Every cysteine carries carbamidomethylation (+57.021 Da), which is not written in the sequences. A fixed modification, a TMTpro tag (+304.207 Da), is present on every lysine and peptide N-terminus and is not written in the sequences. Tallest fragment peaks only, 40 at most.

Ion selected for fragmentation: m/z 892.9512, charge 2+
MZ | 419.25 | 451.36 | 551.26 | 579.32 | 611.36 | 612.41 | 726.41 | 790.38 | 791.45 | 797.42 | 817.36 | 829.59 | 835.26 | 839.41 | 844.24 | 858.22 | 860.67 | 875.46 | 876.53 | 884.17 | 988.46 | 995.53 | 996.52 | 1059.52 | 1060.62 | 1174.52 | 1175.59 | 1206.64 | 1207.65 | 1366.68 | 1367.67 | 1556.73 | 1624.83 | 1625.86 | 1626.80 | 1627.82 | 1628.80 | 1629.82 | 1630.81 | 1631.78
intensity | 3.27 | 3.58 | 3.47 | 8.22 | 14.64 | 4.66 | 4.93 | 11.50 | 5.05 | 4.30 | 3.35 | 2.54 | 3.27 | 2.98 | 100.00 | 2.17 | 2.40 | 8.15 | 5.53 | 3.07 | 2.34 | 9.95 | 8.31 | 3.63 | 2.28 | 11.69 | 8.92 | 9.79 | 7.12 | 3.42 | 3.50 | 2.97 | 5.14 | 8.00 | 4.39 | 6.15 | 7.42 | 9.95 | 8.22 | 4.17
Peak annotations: 419.25 b1 | 451.36 y1 | 551.26 a2 | 579.32 b2 | 611.36 y2 | 612.41 y2 isotope | 726.41 y3 | 790.38 b4 | 791.45 b4 isotope | 797.42 y4 | 884.17 p-H2O++ | 988.46 b6 | 995.53 y6 | 1059.52 b7 | 1060.62 b7 isotope | 1174.52 b8 | 1175.59 b8 isotope | 1206.64 y8 | 1207.65 y8 isotope | 1366.68 y9 | 1367.67 y9 isotope
Best candidate: NCPNPTADCK
Confidence: 99%
PTMs: only the fixed ones | Theoretical neutral mass: 1783.8842 Da | Mass error: +2.0 ppm | Explained intensity: 40% | Protein match: CD59 glycoprotein (CD59, P13987) | Location: 30-39 | Neutral mass: 1783.888 Da | Residues the ladder does not order: P3-N4, P5-T6

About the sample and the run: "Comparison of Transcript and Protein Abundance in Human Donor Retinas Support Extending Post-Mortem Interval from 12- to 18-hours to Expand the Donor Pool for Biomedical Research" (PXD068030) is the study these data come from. The sample derives from Homo sapiens. Recorded for this sample: material: retina (macular punch inferior to fovea); mixed in multiplex: post-mortem interval 12 h and 18 h, 7 donors; fraction: high pH fraction 22% acetonitrile. Proteins were cut into peptides with trypsin. Instrument used: Orbitrap Eclipse. Fragmentation used: CID. Fragment m/z values are accurate only to about 0.5.